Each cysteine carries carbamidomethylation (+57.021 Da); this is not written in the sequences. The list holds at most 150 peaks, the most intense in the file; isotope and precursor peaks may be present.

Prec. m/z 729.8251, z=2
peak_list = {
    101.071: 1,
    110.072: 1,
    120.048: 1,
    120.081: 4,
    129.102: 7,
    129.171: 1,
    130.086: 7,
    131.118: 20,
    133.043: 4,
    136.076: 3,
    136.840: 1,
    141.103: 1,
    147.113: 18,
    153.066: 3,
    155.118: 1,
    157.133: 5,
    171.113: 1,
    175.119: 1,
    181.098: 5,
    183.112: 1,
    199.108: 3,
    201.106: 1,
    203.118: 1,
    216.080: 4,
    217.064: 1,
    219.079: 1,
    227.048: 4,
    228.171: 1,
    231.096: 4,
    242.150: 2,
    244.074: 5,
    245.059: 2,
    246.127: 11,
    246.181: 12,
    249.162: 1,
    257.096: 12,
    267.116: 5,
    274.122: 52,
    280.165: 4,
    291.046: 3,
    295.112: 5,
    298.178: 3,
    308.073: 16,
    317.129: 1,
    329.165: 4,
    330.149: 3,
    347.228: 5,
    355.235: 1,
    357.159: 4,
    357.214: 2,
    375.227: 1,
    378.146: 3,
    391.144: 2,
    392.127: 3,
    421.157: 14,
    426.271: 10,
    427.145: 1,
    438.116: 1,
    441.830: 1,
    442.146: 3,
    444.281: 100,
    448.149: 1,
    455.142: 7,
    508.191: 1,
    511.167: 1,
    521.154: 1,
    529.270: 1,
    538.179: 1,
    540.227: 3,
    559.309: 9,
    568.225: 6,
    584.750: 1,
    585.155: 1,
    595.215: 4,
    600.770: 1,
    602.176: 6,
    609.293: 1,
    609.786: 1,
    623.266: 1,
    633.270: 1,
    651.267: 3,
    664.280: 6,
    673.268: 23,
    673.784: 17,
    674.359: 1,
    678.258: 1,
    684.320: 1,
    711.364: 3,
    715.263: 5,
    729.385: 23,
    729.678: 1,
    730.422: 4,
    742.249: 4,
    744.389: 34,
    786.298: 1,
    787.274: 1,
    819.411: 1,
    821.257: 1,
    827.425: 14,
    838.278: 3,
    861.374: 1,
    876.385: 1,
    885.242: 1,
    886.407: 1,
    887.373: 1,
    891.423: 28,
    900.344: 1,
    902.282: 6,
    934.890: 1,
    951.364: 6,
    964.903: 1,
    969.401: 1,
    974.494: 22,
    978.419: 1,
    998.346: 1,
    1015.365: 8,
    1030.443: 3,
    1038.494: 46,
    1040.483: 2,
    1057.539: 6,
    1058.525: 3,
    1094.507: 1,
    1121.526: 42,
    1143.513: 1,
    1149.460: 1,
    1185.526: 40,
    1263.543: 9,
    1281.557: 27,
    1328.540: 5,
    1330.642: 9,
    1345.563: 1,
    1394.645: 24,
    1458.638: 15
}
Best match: ICM(ox)FM(ox)ANDPTVK (0.99)
Modified residues: oxidation on M3 and oxidation on M5
Formula: C61H99N15O20S3
Matched intensity: 70%
Cleavages seen: 11 of 11
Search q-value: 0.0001
Order not shown by the fragments: none
Peak assignments: 444.28 y4, 274.12 b2, 1038.49 y9, 1121.53 y10-CH4SO, 1185.53 y10, 744.39 y7, 891.42 y8, 1281.56 y11-CH4SO, 974.49 y9-CH4SO, 147.11 y1, 308.07 CM(ox) internal, 1458.64 parent, 421.16 b3, 827.43 y8-CH4SO, 246.18 y2, 246.13 a2, 426.27 y4-H2O, 559.31 y5, 1015.37 b8, 455.14 CM(ox)F internal, 129.10 y1-H2O, 130.09 y1-NH3, 951.36 b8-CH4SO, 664.28 y11-H2O^2+, 602.18 CM(ox)FM(ox) internal, 568.23 b4, 181.10 PT-H2O internal, 267.12 M(ox)F-CO internal, 715.26 b5, 1328.54 y11-NH3, 295.11 M(ox)F internal, 347.23 y3, 133.04 imm. C(cam), 120.08 imm. F, 357.16 b3-CH4SO, 280.17 PTV-H2O internal, 442.15 M(ox)FM(ox) internal, 540.23 a4, 199.11 PT internal, 651.27 b5-CH4SO, 298.18 PTV internal, 1345.56 y11, 448.15 M(ox)AND internal, 900.34 b7, 171.11 PT-CO internal, 786.30 b6, 998.35 b8-NH3, 219.08 M(ox)A internal, 584.75 y10-NH3^2+, 228.17 y2-H2O

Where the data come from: Sample species: Arabidopsis thaliana. The sample: strain: Col-0; material: root; treatment: biotin 150 µM, 1 h; extract: streptavidin pull-down of biotinylated proteins. Digestion protease: trypsin. Note that the instrument was Q Exactive HF. The software merged each recognised isotope cluster into one peak at charge 1.